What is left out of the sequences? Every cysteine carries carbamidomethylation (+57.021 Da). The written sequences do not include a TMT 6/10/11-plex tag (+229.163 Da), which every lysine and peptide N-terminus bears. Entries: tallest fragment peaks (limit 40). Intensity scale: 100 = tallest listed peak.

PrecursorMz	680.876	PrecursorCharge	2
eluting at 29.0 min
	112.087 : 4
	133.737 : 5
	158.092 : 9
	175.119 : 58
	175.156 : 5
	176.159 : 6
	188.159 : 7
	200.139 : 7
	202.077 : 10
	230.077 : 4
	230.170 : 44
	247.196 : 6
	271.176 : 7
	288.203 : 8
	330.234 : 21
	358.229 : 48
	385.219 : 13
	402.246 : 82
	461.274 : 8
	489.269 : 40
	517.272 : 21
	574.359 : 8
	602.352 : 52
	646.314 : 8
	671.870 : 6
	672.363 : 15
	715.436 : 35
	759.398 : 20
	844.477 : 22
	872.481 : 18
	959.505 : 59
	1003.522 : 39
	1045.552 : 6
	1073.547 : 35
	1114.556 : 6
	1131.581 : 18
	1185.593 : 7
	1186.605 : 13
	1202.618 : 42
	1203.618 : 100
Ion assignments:
175.119: y1 +R
288.203: y2 +I
402.246: y3 +N
517.272: y4 +D
646.314: y5 +E
759.398: y6 +L
872.481: y7 +I
1003.522: y8 +M
358.229: b1 +Q
489.269: b2 +M
602.352: b3 +I
715.436: b4 +L
844.477: b5 +E
959.505: b6 +D
1073.547: b7 +N
158.092: y1-NH3
271.176: y2-NH3
385.219: y3-NH3
330.234: a1
461.274: a2
574.359: a3
1045.552: a7
671.870: p-H2O^2
672.363: p-NH3^2
230.077: int DN
112.087: imm R-NH3
230.170: cleaved tag
Likeliest peptide: QMILEDNIR
Est. probability: 0.99
Modifications: only the fixed ones; Elemental formula: C55[13C]4H102N15[15N]O18S; Calculated mass: 1359.7383 Da; Intensity explained: 75%; Precursor neutral mass: 1359.737 Da; Residues whose order the peaks leave open: none

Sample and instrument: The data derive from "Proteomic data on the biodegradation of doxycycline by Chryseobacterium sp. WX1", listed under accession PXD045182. Organism of origin: Chryseobacterium sp. P567. Sample conditions: strain: WX1; material: cells; time: 24 h; medium: doxycycline degradation medium. Proteins were digested with trypsin. Fragment spectra were generated by HCD and measured on Orbitrap Exploris 480.